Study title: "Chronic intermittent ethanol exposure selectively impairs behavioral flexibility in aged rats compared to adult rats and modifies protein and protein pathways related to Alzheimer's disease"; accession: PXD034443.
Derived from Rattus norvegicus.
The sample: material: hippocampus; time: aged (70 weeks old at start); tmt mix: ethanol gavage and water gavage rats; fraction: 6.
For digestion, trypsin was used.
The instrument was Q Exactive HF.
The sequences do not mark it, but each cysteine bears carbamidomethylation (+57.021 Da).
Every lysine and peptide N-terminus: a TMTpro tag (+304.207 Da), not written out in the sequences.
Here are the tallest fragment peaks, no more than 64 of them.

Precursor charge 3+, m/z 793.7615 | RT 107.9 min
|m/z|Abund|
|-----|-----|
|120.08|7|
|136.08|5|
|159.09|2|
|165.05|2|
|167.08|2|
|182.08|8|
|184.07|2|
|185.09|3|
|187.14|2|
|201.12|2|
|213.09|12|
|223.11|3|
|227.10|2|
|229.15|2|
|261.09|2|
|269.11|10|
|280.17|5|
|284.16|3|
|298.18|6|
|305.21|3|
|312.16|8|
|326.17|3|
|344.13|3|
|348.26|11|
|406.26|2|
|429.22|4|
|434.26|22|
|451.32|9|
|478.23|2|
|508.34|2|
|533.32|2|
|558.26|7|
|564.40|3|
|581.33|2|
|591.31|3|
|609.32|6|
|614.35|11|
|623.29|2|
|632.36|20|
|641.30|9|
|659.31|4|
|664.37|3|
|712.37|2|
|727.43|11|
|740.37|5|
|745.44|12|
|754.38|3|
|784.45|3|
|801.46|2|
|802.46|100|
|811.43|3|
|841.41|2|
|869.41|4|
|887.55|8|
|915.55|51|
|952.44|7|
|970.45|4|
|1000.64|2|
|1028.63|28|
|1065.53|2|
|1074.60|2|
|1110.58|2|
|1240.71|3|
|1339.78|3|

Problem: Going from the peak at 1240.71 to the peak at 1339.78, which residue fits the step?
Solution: They sit 99.07 apart, and that matches valine (V) (residue mass 99.07).

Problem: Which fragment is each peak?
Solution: 136.08 immonium Y; 167.08 int PS-H2O; 182.08 y1; 185.09 int PS; 201.12 int SL; 213.09 int PD; 261.09 int ME; 269.11 y2; 280.17 int PSL-H2O; 284.16 int VPS; 298.18 int PSL; 305.21 tag ion; 312.16 int PDV; 326.17 int LPD; 406.26 a1; 429.22 int PSLM; 434.26 b1; 558.26 int PSLME; 609.32 int PDVPSL; 614.35 b3-H2O; 632.36 b3; 659.31 int PSLMET; 727.43 b4-H2O; 745.44 b4; 784.45 b5-H2O; 802.46 b5; 887.55 a6; 915.55 b6; 1000.64 a7; 1028.63 b7; 1240.71 b9; 1339.78 b10

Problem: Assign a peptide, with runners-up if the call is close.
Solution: EPTLGLLPDVPSLMETLSY
Estimated probability: 0.99

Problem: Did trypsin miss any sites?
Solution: No.

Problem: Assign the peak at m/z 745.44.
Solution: The peak at m/z 745.44 is b4: the first 4 residues (EPTL), charge 1+.

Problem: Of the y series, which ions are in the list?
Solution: y1 and y2.

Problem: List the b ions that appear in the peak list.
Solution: b1, b3, b4, b5, b6, b7, b9 and b10.